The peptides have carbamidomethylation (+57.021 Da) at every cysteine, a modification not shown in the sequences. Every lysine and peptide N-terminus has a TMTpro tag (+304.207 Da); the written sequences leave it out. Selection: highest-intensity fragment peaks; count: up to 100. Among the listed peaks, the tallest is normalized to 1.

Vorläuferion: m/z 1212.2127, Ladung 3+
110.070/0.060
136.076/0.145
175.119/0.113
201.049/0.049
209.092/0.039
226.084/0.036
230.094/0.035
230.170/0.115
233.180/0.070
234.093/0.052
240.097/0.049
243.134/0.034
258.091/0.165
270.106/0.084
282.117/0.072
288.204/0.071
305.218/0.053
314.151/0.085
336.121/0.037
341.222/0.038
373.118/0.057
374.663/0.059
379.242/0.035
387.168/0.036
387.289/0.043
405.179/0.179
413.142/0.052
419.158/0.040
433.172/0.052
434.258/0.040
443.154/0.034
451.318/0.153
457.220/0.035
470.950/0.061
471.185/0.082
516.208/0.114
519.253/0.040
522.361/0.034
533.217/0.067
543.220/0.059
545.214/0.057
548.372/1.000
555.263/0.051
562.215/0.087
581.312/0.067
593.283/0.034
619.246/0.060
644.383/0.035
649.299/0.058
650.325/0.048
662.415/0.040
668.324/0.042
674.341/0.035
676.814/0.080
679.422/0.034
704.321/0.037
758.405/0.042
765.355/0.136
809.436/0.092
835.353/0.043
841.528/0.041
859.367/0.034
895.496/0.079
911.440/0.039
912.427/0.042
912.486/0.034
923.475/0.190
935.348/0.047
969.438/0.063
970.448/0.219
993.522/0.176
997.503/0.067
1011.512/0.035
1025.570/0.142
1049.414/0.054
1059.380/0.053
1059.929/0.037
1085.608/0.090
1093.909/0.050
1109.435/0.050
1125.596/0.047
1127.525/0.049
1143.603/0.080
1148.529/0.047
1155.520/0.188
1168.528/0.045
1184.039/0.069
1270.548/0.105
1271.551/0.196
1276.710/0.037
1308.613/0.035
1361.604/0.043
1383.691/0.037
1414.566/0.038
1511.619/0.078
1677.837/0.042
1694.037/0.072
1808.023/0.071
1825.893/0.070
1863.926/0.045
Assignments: 451.318: y1 +K, 548.372: y2 +P, 1143.603: y7, 650.325: b3 +GCQ, 765.355: b4 +D, 912.427: b5 +F, 969.438: b6 +G, 1155.520: b7 +W, 1270.548: b8 +D, 1125.596: y7-18, 1383.691: y9-17, 1127.525: a7, 270.106: internal PDG, 336.121: internal DGY, 373.118: internal DPC, 433.172: internal PDGY, 533.217: internal PCFQ, 562.215: internal PDGYE, 136.076: immonium Y
Top hit: GCQDFGWDPCFQPDGYEQTYAEMPK
How sure: 90%
Next best: none found
Modifications: only the fixed ones; Elemental formula: C149[13C]14H230N34[15N]4O50S3; Monoisotopic mass: 3633.6136 Da; Precursor mass error: +0.7 ppm; Matched intensity: 32%; Bond coverage: 9 of 24; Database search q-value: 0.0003; From protein: Inosine triphosphate pyrophosphatase (ITPA, Q9BY32); Residues: 145-169; Taxon: Homo sapiens; Precursor neutral mass: 3633.616 Da; Stretches of unproven order: G1-Q3, P9-Q18, T19-M23

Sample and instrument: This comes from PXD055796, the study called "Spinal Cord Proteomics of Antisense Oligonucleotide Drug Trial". The material is from Homo sapiens. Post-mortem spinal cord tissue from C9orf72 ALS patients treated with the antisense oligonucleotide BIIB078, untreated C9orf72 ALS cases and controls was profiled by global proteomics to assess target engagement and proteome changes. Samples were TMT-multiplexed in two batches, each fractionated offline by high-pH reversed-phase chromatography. Sample conditions: run type: fraction series; material: spinal cord tissue; extract: high-pH reversed-phase peptide fraction; fraction: 62. The proteins were cleaved with trypsin. Fragmentation by HCD; spectra measured on Orbitrap Astral.